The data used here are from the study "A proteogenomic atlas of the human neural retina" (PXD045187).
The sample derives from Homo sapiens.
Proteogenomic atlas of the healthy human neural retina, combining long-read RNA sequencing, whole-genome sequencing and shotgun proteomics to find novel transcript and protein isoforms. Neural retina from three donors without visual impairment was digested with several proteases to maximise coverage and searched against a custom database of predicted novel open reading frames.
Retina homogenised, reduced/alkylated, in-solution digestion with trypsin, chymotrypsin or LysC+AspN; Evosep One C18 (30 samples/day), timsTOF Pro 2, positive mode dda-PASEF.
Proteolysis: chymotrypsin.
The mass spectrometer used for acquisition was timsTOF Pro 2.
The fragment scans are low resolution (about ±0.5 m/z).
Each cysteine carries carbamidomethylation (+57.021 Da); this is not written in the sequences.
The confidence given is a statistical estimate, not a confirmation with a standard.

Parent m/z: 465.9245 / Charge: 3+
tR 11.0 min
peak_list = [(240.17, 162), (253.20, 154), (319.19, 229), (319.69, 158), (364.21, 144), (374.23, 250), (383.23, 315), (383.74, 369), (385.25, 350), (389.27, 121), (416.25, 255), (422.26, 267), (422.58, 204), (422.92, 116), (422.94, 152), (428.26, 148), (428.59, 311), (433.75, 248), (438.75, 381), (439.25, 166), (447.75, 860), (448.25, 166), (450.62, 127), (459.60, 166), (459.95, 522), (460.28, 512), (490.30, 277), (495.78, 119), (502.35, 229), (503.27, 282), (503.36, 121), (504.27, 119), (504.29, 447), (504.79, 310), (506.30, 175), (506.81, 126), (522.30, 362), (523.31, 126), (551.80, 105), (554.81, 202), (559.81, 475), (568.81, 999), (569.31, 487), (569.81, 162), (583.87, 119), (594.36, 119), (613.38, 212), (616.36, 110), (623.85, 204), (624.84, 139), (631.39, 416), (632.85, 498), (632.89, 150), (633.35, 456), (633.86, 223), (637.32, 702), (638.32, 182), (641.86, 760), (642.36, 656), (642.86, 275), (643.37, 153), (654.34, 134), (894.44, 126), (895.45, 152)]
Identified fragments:
- y3, 389.27
- y4, 502.35
- y5, 631.39
- y8^2, 506.30
- y10^2, 641.86
- y10^3, 428.59
- b3, 385.25
- b4, 522.30
- b5, 637.32
- b5^2, 319.19
- b6^2, 383.23
- b7, 894.44
- b7^2, 447.75
- b8^2, 504.29
- b9^2, 568.81
- b10^2, 632.85
- precursor-18^3, 459.95
- b4 isotope, 523.31
- b5 isotope, 638.32
Best hit: IRDHDKELEKL
Assignment confidence: 99%
Modified residues: none
Theoretical neutral mass: 1394.7518 Da
Intensity explained: 44%
Bond coverage: 9 of 10
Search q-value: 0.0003
Protein: Isoform 3 of Microtubule-associated protein 4 (MAP4, P27816-3)
Species: Homo sapiens